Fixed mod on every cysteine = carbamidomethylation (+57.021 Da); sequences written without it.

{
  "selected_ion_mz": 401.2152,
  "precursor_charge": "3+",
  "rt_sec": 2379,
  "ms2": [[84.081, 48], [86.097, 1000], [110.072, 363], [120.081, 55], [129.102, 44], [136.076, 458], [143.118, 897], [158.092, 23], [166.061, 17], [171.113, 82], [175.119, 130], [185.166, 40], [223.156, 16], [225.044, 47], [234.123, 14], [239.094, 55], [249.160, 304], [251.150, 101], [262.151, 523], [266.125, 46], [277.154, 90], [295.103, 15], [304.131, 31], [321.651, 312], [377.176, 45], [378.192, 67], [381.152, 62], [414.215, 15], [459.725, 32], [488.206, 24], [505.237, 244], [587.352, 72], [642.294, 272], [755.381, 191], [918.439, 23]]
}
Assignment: GILYLHQDSR (0.70); or GLLYLHQDSR (0.25)
Annotation, assuming the first: y1 at 175.119 | y2 at 262.151 | y3 at 377.176 | y4 at 505.237 | y5 at 642.294 | y5^2 at 321.651 | y6 at 755.381 | y6^2 at 378.192 | y7 at 918.439 | y7^2 at 459.725 | b2 at 171.113 | y1-NH3 at 158.092 | y4-NH3 at 488.206 | a2 at 143.118 | internal LH-CO at 223.156 | internal LY-CO at 249.160 | internal LH at 251.150 | internal HQ at 266.125 | internal LY at 277.154 | internal HQD at 381.152 | internal YLH at 414.215 | immonium L/I at 86.097 | immonium H at 110.072 | immonium Y at 136.076

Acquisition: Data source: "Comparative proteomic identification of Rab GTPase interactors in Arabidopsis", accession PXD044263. The biological source of the sample is Arabidopsis thaliana. Conditions of this sample: strain: Col-0; material: roots; treatment: naphthyl acetic acid; dose: 5 µM; time: 3 days after treatment (17 days growth); medium: 0.3x Murashige and Skoog, 1% sucrose, liquid; extract: anti-GFP co-immunoprecipitation of crosslinked microsomes. Digested with trypsin. Data acquired on Q Exactive.